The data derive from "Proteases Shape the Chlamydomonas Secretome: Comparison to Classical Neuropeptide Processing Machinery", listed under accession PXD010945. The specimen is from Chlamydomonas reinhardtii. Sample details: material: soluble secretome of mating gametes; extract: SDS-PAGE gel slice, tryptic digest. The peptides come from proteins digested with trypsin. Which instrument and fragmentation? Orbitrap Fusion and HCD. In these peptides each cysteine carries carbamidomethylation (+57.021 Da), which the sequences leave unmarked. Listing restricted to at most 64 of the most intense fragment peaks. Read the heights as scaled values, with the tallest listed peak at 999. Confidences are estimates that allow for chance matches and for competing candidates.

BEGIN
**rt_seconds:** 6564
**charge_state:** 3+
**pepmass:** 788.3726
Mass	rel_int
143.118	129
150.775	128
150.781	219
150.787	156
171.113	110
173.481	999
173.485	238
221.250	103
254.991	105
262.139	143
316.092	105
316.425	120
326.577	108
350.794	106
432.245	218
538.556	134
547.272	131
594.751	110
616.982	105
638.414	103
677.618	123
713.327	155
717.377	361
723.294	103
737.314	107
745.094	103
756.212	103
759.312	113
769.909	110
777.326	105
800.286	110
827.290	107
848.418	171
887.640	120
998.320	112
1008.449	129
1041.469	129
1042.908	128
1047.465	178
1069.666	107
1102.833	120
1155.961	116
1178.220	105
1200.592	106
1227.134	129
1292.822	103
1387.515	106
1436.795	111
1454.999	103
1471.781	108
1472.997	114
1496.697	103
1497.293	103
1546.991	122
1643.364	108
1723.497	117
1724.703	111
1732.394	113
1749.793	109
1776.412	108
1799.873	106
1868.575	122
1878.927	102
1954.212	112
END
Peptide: GLVPLSNTNGESWCMGLDGLDK (0.90)
Error: +1.1 ppm
Backbone bonds with an ion: 8 of 21
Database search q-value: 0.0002
Protein: Fructose-bisphosphate aldolase 1, chloroplastic (ALDCHL, Q42690)
Neutral mass: 2362.096 Da
Order taken from the database: G1-L2, P4-W13, G16-L17, G19-L20, D21-K22
Interpreted peaks: 143.12: a2, 171.11: b2, 262.14: y2, 432.25: y4, 547.27: y5, 717.38: y7, 848.42: y8, 1008.45: y9, 1047.47: y19(2+)